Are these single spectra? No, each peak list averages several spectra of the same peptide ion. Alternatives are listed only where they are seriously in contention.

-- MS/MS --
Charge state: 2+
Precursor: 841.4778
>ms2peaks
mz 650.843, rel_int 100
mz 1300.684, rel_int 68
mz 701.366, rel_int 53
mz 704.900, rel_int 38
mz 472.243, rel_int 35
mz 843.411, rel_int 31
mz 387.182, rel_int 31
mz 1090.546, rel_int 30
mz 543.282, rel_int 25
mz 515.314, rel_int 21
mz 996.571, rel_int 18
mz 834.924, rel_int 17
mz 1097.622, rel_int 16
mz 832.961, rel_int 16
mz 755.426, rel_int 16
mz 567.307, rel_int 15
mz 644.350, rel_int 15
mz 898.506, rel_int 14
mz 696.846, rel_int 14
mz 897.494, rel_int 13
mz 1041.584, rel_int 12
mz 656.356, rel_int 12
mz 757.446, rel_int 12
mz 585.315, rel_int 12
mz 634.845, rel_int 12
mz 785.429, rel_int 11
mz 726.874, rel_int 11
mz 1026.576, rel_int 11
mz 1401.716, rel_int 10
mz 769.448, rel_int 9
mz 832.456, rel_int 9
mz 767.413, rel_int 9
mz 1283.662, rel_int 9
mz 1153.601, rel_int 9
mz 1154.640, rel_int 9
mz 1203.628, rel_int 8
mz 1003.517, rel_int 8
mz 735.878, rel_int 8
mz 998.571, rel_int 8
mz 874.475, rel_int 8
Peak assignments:
mz,ion
543.282,y5
656.356,y6 +L
769.448,y7 +L
897.494,y8 +Q
996.571,y9 +V
1097.622,y10 +T
704.900,y13 2+ +PTL
755.426,y14 2+ +T
472.243,b5
585.315,b6 +L
785.429,b8 +TV
1026.576,b10 +QL
567.307,b6-H2O
767.413,b8-H2O
757.446,a8
998.571,a10
832.456,precursor-H2O 2+
832.961,precursor-NH3 2+
898.506,y8 isotope
Rank 1: TATPTLTVQLLAPEAR - confident, 99%
Modified residues: none
Elemental formula: C74H128N20O24
Matched intensity: 38%
Bond coverage: 9 of 15

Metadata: Sample from Zea mays. Ions fragmented via CID.